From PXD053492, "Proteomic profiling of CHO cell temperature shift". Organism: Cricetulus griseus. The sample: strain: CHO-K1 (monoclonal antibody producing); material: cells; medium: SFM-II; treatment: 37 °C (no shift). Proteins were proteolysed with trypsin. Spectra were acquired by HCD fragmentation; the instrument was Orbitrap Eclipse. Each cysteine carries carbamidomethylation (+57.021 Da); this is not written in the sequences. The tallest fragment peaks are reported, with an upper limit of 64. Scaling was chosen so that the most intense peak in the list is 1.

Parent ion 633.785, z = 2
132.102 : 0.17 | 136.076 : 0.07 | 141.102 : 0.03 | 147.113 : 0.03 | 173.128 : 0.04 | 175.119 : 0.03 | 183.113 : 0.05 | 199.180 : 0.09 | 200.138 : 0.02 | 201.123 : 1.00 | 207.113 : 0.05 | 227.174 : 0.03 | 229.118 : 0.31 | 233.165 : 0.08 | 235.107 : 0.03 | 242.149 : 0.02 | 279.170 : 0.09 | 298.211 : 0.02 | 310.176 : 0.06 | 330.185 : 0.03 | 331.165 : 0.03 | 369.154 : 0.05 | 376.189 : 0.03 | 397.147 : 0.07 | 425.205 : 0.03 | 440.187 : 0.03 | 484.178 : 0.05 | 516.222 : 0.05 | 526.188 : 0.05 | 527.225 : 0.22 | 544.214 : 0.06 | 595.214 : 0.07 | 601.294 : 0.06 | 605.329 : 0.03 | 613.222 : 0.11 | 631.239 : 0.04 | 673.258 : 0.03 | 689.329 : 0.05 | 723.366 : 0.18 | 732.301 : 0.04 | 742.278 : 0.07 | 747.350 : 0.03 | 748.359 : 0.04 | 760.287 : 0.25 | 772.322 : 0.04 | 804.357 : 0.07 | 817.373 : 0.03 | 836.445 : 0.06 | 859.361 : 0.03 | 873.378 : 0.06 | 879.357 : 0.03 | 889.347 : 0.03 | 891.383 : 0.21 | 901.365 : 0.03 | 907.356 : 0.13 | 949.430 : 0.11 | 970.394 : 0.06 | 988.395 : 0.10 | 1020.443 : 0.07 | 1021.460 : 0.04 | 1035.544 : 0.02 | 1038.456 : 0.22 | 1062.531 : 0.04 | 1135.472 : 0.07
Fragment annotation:
y1 132.102
y2 279.170
y6 689.329
y7 804.357
y8 891.383
y9 1038.456
b2 229.118
b3 376.189
b7 772.322
b8 859.361
b9 988.395
b10 1135.472
y8-H2O 873.378
y9-H2O 1020.443
b9-H2O 970.394
a2 201.123
FS-CO internal 207.113
FS internal 235.107
SDGH internal 397.147
Plausible peptides: {"DLFSDGHSEFL": "very high, 99%"}
PTMs: none | Calculated monoisotopic mass: 1265.5564 Da | Backbone bonds with an ion: 8 of 10 | Order taken from the database: D1-L2, G6-H7